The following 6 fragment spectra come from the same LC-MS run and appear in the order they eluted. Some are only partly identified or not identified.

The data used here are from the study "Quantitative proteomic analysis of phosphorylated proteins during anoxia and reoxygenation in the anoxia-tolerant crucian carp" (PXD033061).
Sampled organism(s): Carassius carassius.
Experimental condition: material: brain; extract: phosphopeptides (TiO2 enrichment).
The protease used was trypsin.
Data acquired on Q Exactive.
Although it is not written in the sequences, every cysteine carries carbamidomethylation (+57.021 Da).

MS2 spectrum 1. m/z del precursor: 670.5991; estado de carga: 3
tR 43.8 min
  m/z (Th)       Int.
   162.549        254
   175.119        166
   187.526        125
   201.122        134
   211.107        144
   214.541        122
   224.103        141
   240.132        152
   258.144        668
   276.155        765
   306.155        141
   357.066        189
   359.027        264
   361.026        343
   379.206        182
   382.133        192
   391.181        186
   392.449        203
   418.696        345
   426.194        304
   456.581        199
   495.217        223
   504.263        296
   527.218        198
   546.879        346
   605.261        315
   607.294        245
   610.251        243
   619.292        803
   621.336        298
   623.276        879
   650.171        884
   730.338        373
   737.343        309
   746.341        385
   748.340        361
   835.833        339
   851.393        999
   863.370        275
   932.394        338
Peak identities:
276.155  y2
391.181  y3
504.263  y4
619.292  y5
748.340  y6
863.370  y7
379.206  b3
623.276  b5
851.393  b7
426.194  b7 2+
258.144  y2-H2O
730.338  y6-H2O
932.394  y8-H3PO4
835.833  y14-H3PO4 2+
605.261  b5-H2O
382.133  internal-HED
495.217  internal-HEDL
Candidate sequences:
1) LQHEDLDES(ph)DEDLDEK 99%
Explained intensity: 56%

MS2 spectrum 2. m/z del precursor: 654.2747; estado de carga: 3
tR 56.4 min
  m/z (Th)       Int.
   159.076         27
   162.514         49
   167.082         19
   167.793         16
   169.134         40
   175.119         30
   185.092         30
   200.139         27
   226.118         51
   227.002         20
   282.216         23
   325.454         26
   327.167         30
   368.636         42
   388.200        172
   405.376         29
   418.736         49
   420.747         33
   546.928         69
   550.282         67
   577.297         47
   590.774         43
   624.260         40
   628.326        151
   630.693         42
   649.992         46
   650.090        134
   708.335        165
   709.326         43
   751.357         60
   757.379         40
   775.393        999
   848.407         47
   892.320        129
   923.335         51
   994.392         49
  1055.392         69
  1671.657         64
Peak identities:
550.282  y5
775.393  y7
388.200  y7 2+
892.320  b7
1055.392  b8
757.379  y7-H2O
226.118  internal-PQ
327.167  internal-PQT
Candidate sequences:
1) KS(ph)SS(ph)TIQYMPQTNSTK 20%
2) KS(ph)SST(ph)IQYMPQTNSTK 15%
3) KSSS(ph)T(ph)IQYMPQTNSTK 15%
4) KSS(ph)S(ph)TIQYMPQTNSTK 15%
5) something unlisted 35%

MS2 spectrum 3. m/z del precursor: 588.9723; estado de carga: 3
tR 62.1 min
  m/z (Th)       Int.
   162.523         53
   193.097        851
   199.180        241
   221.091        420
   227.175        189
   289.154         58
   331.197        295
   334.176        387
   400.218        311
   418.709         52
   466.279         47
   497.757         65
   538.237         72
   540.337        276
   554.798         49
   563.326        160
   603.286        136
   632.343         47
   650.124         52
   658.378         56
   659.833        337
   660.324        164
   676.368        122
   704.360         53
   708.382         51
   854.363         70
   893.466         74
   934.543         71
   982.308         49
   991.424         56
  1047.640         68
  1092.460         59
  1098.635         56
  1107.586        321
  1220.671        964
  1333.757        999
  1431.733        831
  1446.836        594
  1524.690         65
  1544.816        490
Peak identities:
331.197  y3
603.286  y10 2+
659.833  y11 2+
1431.733  y12
1544.816  y13
221.091  b2
334.176  b3
400.218  y4-H3PO4
497.757  y9-H3PO4 2+
538.237  y9-NH3 2+
1107.586  y10-H3PO4
1220.671  y11-H3PO4
1333.757  y12-H3PO4
1446.836  y13-H3PO4
193.097  a2
199.180  internal-LL-CO
227.175  internal-LL
Candidate sequences:
1) GYLLLLTHNNKS(ph)PSK 98%
Explained intensity: 81%

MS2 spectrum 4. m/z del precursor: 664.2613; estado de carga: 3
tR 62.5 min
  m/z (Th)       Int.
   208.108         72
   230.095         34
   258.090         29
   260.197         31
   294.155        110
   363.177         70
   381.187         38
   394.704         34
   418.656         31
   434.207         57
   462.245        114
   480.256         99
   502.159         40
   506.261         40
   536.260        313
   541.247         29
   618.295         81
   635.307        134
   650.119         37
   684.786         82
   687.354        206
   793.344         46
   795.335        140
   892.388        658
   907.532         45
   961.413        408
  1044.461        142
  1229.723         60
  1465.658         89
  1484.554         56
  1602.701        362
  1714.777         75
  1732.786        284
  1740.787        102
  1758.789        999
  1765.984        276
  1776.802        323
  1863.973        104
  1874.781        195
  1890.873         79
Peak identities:
260.197  y2
506.261  y4
635.307  y5
795.335  y6
892.388  y7
294.155  b3
381.187  b4
480.256  b5
961.413  y8-H3PO4
363.177  b4-H2O
462.245  b5-H2O
502.159  internal-PCED
Candidate sequences:
1) VGHSVSS(ph)PTS(ph)PCEDMIK 70%
2) VGHSVS(ph)SPTS(ph)PCEDMIK 20%

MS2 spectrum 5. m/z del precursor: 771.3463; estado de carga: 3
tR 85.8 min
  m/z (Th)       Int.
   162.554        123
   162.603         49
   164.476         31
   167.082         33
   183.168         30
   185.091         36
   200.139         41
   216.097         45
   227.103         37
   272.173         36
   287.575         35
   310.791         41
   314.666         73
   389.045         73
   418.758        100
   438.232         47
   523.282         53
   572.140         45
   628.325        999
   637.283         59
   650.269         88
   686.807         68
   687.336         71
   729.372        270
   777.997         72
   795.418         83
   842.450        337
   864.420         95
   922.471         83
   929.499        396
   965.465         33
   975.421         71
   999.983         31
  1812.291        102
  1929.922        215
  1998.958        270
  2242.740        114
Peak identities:
272.173  y2
628.325  y5
314.666  y5 2+
729.372  y6
842.450  y7
929.499  y8
1929.922  y17
965.465  y17 2+
216.097  b2
1998.958  y18-H3PO4
999.983  y18-H3PO4 2+
686.807  b13-H3PO4 2+
167.082  internal-SP-H2O
185.091  internal-SP
227.103  internal-PE
Candidate sequences:
1) TNS(ph)SDSERSPELSLTPQMPR 55%
2) TNSSDSERS(ph)PELSLTPQMPR 20%
3) TNSS(ph)DSERSPELSLTPQMPR 10%
4) something unlisted 15%

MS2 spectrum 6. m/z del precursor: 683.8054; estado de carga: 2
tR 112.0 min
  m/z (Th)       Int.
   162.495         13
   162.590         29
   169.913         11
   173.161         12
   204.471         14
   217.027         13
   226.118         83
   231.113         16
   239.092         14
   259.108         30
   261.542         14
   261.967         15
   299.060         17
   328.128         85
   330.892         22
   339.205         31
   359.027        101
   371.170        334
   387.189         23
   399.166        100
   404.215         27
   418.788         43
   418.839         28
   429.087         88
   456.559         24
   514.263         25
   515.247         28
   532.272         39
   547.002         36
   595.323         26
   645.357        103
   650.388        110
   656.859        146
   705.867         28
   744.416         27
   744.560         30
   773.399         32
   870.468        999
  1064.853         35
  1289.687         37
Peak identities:
404.215  y3
532.272  y4
645.357  y5
870.468  y7
259.108  b2
387.189  y3-NH3
514.263  y4-H2O
515.247  y4-NH3
328.128  b3-H3PO4
399.166  b4-H3PO4
231.113  a2
226.118  internal-PQ
339.205  internal-PQL
595.323  internal-PQLQQ
Candidate sequences:
1) (pyro)-QFS(ph)APQLQQEK 99%
Explained intensity: 56%